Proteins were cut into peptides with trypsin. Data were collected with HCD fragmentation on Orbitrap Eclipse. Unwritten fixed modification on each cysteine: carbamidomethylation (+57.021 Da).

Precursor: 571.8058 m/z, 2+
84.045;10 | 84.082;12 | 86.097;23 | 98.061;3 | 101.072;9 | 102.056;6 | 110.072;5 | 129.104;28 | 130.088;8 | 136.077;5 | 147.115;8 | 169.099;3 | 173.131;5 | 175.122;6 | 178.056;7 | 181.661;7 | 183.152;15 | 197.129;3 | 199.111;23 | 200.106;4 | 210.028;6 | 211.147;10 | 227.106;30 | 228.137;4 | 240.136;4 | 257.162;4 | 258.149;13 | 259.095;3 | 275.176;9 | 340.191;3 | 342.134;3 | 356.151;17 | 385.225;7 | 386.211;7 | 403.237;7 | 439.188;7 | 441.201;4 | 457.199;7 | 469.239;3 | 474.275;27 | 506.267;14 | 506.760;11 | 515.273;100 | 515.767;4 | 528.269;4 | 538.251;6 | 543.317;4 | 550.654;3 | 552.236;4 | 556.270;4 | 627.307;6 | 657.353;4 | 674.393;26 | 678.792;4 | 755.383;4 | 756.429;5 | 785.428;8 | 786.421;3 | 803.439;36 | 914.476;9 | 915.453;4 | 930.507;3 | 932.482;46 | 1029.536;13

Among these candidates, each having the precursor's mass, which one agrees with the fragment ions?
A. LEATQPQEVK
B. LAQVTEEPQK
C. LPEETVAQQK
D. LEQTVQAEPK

Best fit: C

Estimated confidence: very strong, 99%
Identified fragments: 147.115 [y1+] | 275.176 [y2+] | 403.237 [y3+] | 474.275 [y4+] | 674.393 [y6+] | 803.439 [y7+] | 932.482 [y8+] | 1029.536 [y9+] | 515.273 [y9++] | 211.147 [b2+] | 340.191 [b3+] | 469.239 [b4+] | 129.104 [y1-H2O+] | 130.088 [y1-NH3+] | 258.149 [y2-NH3+] | 385.225 [y3-H2O+] | 386.211 [y3-NH3+] | 785.428 [y7-H2O+] | 914.476 [y8-H2O+] | 915.453 [y8-NH3+] | 506.267 [y9-H2O++] | 506.760 [y9-NH3++] | 183.152 [a2+] | 199.111 [PE-CO internal] | 200.106 [AQ internal] | 227.106 [PE internal] | 259.095 [EE internal] | 356.151 [PEE internal] | 457.199 [PEET internal] | 556.270 [PEETV internal] | 627.307 [PEETVA internal] | 84.045 [Imm-E-H2O] | 84.082 [Imm-K-NH3] | 86.097 [Imm-L/I] | 101.072 [Imm-Q] | 102.056 [Imm-E]